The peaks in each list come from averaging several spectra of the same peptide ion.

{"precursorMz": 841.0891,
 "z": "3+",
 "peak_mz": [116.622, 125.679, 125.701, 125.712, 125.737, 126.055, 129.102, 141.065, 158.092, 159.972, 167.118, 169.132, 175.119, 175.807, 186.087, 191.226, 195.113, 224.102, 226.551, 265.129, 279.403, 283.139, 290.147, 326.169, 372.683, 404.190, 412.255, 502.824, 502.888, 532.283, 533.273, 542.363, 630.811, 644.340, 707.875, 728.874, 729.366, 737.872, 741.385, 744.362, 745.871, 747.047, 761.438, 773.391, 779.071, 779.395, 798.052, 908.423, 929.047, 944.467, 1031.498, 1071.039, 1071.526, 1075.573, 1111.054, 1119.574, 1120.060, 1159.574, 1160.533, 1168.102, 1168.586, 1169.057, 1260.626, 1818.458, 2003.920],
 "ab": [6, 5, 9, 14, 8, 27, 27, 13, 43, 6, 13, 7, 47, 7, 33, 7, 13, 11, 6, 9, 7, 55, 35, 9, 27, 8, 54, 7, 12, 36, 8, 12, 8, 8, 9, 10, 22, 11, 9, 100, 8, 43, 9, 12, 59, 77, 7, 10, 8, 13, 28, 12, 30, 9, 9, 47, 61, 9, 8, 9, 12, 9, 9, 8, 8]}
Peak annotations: 175.12 y(1)+; 290.15 y(2)+; 404.19 y(3)+; 532.28 y(4)+; 744.36 y(6)+; 372.68 y(6)++; 944.47 y(8)+; 1031.50 y(9)+; 1159.57 y(10)+; 1260.63 y(11)+; 630.81 y(11)++; 908.42 y(16)++; 1071.53 y(19)++; 1120.06 y(20)++; 747.05 y(20)+++; 1168.59 y(21)++; 779.40 y(21)+++; 186.09 b(2)+; 283.14 b(3)+; 745.87 b(14)++; 1111.05 y(20)-H2O++; 265.13 b(3)-H2O+; 158.09 a(2)+; 167.12 PP-CO internal; 195.11 PP internal; 326.17 PVE internal
Suggested sequence: NAPPPTKPVETQ[+0.9840]TQSTVPDKNDR
Posterior probability: 95%
Other candidates: none
Modified residues: deamidation on Q12 | Elemental formula: C106H173N31O40 | Theoretical neutral mass: 2520.2456 Da | Matched intensity: 58% | From protein: LPS-assembly lipoprotein LptM (lptM, P0ADN6) | Position in protein: 34-56 | Organism: Escherichia coli

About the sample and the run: Taxonomy: Escherichia coli. Spectra were acquired by HCD fragmentation.